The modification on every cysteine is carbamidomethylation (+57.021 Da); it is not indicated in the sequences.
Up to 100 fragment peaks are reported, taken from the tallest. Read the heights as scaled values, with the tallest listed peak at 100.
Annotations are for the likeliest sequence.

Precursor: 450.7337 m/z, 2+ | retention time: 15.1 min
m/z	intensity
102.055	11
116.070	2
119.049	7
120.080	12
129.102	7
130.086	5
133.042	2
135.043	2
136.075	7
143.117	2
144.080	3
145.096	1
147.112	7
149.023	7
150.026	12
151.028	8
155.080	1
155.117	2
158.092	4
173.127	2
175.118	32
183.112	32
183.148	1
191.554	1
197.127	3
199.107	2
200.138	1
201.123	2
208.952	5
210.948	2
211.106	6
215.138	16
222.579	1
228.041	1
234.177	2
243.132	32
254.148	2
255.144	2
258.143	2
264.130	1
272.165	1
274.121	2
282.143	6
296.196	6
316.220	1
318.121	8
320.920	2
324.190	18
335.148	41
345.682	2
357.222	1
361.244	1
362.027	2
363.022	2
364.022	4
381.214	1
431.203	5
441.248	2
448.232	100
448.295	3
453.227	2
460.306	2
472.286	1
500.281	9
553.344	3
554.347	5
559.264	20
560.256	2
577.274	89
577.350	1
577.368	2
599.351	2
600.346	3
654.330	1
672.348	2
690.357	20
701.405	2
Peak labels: 175.118 is y1; 335.148 is y2; 448.232 is y3; 577.274 is y4; 690.357 is y5; 345.682 is y5(2+); 211.106 is b2; 324.190 is b3; 453.227 is b4; 158.092 is y1-17; 318.121 is y2-17; 431.203 is y3-17; 559.264 is y4-18; 672.348 is y5-18; 183.112 is a2; 296.196 is a3; 215.138 is int LE-28; 243.132 is int LE; 274.121 is int LC; 102.055 is imm E; 133.042 is imm C(cam)
Ranked matches:
* [Gln->pyro-Glu]-QVLELCR, 99%
Formula: C38H65N11O12S
Calculated monoisotopic mass: 899.4535 Da
Precursor mass error: -0.7 ppm
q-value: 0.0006
Protein match: Acyl-coenzyme A oxidase (DDB_G0288735, Q54II1)
Position in protein: 567-573
Neutral mass: 899.453 Da
Residues whose order the peaks leave open: Q1-V2

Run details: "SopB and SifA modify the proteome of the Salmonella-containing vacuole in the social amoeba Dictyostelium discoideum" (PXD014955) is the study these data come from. Organisms in this study: Dictyostelium discoideum and Salmonella enterica subsp. enterica serovar Typhimurium str. 14028S. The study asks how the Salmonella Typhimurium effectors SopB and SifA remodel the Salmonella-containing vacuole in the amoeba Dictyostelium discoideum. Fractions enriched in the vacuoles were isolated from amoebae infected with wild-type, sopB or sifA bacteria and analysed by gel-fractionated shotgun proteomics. Digestion of the proteins employed trypsin. Instrument: Q Exactive, HCD.